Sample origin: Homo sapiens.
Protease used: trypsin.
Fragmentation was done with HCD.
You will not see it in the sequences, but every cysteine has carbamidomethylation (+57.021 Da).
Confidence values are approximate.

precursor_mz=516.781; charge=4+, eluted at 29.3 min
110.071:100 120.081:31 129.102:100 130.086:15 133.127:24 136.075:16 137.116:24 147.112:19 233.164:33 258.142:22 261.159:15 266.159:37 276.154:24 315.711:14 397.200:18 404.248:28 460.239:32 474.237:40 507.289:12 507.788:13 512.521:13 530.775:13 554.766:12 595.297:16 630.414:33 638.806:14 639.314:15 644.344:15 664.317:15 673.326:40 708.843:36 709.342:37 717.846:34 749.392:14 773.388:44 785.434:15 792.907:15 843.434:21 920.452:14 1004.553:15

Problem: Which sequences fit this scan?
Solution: HKITSADGHIESSALLKEK
Assignment confidence: 99%

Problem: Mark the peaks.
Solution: 129.102 y1-18, 110.071 Imm-H, 673.326 b13-18^2+, 474.237 b9^2+, 709.342 b14-18^2+ iso1, 266.159 b2, 708.843 b14-18^2+, 717.846 b14^2+, 630.414 y5, 404.248 y3, 276.154 y2, 258.142 y2-18, 843.434 y16^2+, 147.112 y1, 397.200 b11^3+, 595.297 b11^2+, 792.907 y15^2+, 130.086 y1-17, 1004.553 y9, 315.711 y5^2+, 638.806 b12^2+, 749.392 y14^2+, 512.521 parent-17^4+, 530.775 b10^2+

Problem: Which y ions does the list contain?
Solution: y1, y2, y3, y5, y9, y14, y15 and y16.

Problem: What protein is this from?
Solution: Oxidation resistance protein 1 (OXR1, Q8N573), residues 532 to 550.

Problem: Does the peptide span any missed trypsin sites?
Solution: 2 altogether: after K2 and K17.